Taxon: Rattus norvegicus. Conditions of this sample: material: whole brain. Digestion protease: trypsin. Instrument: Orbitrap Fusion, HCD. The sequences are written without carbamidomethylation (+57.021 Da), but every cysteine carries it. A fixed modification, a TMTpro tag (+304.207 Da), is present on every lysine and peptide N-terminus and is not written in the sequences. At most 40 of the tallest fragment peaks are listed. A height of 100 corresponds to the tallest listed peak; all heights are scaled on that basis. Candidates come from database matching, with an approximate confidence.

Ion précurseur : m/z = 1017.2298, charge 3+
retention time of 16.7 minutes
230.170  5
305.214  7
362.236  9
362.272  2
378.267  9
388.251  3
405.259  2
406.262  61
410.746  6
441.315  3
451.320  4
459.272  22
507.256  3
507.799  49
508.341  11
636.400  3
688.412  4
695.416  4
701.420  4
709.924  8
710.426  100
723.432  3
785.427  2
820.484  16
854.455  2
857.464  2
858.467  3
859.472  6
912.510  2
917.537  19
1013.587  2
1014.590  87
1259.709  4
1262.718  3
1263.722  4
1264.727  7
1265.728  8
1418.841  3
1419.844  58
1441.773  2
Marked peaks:
  451.320 y1 +K
  388.251 y4(2+) +PQV
  362.236 b1 +G
  917.537 b6
  1014.590 b7 +P
  305.214 whole tag
Matches: {"GQLINSPTFNAPAALFGEAAPQVK": "highly likely, 90%"}
Modified residues: only the fixed ones | Chemical formula: C127[13C]14H223N31[15N]4O39 | Error: -7.1 ppm | Intensity explained: 23% | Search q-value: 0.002 | Protein match: Coiled-coil domain containing 120 (Ccdc120, D3ZAB5) | Residues: 5-28 | Protein's organism: Rattus norvegicus | Observed mass: 3048.668 Da